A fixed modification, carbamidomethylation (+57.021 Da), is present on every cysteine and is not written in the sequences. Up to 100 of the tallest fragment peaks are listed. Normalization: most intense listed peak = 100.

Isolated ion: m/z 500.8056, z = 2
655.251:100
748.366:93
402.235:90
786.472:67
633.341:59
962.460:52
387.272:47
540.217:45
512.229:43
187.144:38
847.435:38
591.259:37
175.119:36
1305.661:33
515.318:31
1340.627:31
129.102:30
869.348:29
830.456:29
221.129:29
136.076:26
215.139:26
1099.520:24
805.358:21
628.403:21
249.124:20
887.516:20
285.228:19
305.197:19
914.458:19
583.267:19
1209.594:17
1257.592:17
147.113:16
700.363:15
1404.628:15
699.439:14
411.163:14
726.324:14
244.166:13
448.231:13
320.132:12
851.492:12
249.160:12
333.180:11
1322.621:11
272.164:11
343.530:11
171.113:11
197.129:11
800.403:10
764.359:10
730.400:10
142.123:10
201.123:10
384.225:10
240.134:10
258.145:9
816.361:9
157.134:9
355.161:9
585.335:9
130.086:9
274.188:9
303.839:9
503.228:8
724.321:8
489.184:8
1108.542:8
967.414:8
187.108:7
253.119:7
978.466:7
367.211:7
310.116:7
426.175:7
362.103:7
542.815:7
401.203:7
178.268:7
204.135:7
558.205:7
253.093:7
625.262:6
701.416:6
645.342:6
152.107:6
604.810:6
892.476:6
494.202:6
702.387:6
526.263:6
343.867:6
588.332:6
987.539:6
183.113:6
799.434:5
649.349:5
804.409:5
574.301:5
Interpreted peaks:
- 129.102: y1-H2O
- 130.086: y1-NH3
- 147.113: y1
- 187.108: y2-NH3
- 187.144: a2
- 197.129: b2-H2O
- 204.135: y2
- 215.139: b2
- 249.160: y5-H2O++
- 384.225: y4-H2O
- 402.235: y4
- 515.318: y5
- 628.403: y6
- 699.439: y7
- 786.472: y8
- 887.516: y9
Potential peptides:
* LTSAILPTGK 99%
Precursor error: +0.2 ppm
Share of listed intensity explained: 22%
Bonds covered: 8 of 9

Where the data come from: The sample: organism: Cuerna striata; material: spermatostyles (pooled from several males); extract: SDS-PAGE gel slice, in-gel tryptic digest; fraction: gel slice 2. Digestion protease: trypsin. Source instrument: Orbitrap Fusion Lumos.